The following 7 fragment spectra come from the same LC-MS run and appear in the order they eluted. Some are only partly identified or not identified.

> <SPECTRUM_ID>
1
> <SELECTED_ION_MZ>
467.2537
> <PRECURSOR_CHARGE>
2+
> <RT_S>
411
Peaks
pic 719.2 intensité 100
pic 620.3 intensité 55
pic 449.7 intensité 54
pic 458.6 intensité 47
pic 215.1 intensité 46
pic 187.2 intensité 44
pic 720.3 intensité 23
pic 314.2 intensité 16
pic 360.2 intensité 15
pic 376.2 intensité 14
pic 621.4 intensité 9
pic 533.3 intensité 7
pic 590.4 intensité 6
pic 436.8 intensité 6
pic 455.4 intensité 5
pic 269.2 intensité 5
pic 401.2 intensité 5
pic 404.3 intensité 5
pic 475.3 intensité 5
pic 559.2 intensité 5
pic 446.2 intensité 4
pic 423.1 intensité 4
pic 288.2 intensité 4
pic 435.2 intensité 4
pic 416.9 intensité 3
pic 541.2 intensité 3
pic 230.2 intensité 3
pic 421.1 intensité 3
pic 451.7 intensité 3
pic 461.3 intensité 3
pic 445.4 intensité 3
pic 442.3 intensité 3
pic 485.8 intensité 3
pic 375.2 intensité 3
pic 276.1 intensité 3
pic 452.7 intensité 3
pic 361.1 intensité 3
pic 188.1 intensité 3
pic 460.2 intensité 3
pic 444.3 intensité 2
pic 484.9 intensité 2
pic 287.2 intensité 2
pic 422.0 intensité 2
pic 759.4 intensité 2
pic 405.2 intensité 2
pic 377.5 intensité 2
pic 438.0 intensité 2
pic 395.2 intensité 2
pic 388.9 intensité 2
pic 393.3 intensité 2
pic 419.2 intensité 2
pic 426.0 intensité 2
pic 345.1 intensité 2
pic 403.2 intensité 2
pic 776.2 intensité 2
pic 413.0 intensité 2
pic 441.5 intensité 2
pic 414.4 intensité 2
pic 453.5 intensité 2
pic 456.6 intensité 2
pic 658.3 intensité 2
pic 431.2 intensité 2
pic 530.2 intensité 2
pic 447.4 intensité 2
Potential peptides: no peptide assigned

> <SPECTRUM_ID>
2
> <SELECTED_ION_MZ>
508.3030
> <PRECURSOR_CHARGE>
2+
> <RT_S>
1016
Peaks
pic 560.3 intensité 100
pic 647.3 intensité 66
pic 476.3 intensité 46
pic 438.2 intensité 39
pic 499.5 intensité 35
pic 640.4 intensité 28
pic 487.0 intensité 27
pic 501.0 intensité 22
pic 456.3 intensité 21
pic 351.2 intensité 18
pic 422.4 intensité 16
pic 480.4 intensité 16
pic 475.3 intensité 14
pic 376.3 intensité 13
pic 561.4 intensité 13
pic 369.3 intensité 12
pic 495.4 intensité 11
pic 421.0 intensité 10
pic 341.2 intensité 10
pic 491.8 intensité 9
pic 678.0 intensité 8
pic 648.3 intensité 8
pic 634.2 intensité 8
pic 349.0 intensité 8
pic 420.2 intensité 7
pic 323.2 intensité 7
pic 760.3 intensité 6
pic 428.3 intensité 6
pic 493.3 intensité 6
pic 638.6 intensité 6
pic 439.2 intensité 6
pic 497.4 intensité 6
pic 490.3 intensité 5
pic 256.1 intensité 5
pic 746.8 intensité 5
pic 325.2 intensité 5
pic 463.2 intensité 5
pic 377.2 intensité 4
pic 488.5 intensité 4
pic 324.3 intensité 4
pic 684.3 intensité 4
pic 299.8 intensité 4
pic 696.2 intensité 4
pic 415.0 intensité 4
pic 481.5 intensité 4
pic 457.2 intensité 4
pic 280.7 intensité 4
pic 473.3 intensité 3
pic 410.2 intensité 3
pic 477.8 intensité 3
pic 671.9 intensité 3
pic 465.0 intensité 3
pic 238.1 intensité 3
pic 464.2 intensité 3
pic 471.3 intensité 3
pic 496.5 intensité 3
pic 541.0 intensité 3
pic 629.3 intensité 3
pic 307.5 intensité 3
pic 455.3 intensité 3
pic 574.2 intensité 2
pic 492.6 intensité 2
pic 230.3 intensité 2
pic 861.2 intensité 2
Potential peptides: unidentified

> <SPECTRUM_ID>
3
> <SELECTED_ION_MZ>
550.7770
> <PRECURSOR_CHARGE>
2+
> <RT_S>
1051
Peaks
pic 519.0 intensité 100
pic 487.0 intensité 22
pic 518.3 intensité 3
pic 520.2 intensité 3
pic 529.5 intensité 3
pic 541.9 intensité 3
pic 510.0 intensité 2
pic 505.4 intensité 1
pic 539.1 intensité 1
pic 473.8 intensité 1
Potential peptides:
- (+229.16)-IMM(+15.99)M(+15.99)GTR - doubtful
- (+229.16)-IM(+15.99)M(+15.99)MGTR - doubtful
- (+229.16)-IM(+15.99)MM(+15.99)GTR - doubtful
The fragments leave the site open.
Annotation (best match):
- precursor-H2O²⁺, 541.9

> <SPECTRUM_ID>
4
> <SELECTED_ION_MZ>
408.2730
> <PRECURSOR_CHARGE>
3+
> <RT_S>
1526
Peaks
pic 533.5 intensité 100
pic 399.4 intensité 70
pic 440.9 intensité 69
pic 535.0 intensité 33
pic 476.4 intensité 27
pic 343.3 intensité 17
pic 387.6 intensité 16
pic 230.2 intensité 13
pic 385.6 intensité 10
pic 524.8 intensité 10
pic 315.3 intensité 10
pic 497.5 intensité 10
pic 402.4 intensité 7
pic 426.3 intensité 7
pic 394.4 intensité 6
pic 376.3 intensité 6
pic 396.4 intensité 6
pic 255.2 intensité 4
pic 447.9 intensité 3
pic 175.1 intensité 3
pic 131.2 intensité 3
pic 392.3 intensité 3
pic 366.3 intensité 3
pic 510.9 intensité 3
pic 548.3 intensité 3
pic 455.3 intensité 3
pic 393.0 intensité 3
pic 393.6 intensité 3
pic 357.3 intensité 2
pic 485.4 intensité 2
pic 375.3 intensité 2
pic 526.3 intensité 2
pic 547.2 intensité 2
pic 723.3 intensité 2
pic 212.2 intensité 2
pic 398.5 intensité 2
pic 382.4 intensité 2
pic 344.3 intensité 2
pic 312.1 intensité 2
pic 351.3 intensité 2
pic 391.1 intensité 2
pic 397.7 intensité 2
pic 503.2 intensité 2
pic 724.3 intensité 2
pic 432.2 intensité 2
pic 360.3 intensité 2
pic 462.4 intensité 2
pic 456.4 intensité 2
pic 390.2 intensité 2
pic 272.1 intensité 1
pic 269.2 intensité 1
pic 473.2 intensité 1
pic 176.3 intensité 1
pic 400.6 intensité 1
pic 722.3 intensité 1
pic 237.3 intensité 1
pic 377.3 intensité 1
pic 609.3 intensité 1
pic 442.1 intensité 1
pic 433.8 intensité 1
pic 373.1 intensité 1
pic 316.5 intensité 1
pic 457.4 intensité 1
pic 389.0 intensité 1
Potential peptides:
- (+229.16)-IPK(+229.16)PGPR - fairly confident
Calculated mass: 1221.7963 Da
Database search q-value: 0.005
Annotation:
- y1 +R, 175.1
- y4 +PGP, 426.3
- y5²⁺ +K(+229.16), 392.3
- y6²⁺ +P, 440.9
- b1 +(+229.16)-I, 343.3
- b3²⁺ +PK(+229.16), 399.4
- b4²⁺ +P, 447.9
- b5²⁺ +G, 476.4
- b6²⁺ +P, 524.8
- y2-NH3, 255.2
- a1, 315.3

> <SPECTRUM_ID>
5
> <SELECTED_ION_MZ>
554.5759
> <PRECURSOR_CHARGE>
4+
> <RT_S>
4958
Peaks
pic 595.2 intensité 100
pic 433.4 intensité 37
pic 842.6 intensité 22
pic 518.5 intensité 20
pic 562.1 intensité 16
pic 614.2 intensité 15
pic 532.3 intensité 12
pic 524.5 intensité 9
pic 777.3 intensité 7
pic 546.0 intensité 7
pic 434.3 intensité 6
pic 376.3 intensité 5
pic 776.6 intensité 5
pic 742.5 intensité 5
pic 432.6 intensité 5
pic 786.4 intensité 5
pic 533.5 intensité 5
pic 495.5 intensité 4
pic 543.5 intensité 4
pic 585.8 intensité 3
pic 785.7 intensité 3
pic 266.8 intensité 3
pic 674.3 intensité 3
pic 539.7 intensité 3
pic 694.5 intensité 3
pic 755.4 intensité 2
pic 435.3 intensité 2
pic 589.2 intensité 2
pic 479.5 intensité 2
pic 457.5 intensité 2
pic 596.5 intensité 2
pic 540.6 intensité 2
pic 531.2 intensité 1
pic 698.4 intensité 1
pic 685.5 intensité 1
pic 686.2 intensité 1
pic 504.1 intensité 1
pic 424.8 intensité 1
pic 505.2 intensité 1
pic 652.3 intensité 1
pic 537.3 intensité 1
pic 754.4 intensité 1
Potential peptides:
- (+229.16)-TRRDEPTGEVLSLVGK(+229.16) - fairly confident
Calculated mass: 2214.2738 Da
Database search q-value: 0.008
Annotation:
- y1 +K(+229.16), 376.3
- y2 +G, 433.4
- y3 +V, 532.3
- y3²⁺, 266.8
- b7²⁺, 543.5
- b11²⁺, 742.5
- b12³⁺ +S, 524.5
- b13²⁺ +L, 842.6
- b13³⁺, 562.1
- b14³⁺ +V, 595.2
- b15³⁺ +G, 614.2
- b12-H2O³⁺, 518.5
- y2 iso1, 434.3
- y3 iso1, 533.5

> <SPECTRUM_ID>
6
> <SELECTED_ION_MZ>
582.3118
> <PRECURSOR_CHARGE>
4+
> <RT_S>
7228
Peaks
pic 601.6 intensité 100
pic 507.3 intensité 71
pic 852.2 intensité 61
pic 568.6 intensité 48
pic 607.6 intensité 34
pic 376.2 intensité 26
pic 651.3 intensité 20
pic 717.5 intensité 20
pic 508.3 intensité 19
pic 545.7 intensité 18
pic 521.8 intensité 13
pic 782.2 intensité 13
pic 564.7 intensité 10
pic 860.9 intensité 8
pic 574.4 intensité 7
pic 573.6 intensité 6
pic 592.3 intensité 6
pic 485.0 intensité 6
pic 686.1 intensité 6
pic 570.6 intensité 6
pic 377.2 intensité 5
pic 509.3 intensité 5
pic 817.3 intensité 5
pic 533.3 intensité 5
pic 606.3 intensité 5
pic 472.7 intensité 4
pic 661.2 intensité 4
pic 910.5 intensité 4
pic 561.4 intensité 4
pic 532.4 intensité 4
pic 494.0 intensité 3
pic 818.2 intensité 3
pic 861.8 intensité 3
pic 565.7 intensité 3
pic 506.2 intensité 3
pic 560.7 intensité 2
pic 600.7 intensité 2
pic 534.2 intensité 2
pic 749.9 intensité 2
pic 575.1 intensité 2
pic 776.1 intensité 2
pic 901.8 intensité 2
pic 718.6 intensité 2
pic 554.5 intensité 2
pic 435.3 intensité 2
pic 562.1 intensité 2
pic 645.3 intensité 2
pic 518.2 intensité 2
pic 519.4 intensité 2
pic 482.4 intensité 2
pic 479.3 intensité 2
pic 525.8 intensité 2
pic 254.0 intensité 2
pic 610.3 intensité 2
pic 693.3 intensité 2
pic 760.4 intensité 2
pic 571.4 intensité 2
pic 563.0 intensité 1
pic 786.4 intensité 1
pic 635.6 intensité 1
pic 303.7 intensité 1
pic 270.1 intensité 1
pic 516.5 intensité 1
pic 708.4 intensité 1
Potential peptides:
- (+229.16)-TIRPMDM(+15.99)ETIEASVMK(+229.16) - leaning
- (+229.16)-TIRPM(+15.99)DMETIEASVMK(+229.16) - doubtful
The fragments leave the site open.
Annotation (best match):
- y1 +K(+229.16), 376.2
- y2 +M, 507.3
- y3 +V, 606.3
- y11²⁺, 749.9
- b10²⁺, 717.5
- b11²⁺ +E, 782.2
- b12²⁺ +A, 817.3
- b13²⁺ +S, 860.9
- b14²⁺ +V, 910.5
- b13-H2O²⁺, 852.2
- y1 iso1, 377.2
- y2 iso1, 508.3

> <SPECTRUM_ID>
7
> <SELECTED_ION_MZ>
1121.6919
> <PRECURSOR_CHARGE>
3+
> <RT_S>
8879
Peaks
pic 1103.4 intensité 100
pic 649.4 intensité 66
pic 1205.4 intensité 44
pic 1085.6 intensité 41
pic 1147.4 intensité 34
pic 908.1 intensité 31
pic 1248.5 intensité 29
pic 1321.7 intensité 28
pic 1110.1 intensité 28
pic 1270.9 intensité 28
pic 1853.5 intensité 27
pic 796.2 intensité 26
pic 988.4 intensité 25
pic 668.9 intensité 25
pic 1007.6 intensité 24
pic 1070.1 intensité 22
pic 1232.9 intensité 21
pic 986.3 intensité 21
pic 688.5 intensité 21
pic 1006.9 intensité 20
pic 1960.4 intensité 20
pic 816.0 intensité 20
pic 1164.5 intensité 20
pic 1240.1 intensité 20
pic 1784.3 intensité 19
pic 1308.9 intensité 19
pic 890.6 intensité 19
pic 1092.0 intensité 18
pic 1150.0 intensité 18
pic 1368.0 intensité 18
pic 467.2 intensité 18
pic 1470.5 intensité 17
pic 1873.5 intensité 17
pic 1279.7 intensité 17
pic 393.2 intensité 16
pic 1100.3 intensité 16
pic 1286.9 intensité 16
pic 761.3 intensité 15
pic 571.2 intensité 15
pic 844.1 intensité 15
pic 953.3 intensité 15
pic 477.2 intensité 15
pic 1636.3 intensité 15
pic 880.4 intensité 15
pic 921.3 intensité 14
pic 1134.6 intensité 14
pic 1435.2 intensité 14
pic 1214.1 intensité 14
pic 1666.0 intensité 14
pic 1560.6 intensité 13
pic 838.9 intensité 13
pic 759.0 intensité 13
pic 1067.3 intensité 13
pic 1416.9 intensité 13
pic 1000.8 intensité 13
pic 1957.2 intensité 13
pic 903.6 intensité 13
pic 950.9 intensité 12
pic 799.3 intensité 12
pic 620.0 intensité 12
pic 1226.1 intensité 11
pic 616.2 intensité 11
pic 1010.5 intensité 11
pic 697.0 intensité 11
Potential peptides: not identified

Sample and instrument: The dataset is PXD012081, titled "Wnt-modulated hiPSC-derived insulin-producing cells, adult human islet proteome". Species of origin: Homo sapiens. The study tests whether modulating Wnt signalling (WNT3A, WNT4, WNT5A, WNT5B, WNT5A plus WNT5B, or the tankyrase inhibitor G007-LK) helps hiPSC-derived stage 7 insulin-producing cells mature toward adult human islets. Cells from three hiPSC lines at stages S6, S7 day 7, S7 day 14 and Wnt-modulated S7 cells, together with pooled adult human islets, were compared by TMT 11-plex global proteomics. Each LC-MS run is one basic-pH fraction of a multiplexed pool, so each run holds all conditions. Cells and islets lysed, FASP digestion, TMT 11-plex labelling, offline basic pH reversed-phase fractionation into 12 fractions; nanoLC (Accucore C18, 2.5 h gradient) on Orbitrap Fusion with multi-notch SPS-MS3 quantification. Experimental condition: run type: fraction series; material: hiPSC-derived pancreatic endocrine cells and adult pancreatic islets (mixed in TMT pool); extract: basic pH reversed-phase peptide fraction. The proteins were cleaved with trypsin. Acquired on Orbitrap Fusion with CID. Fragment m/z values are accurate only to about 0.5.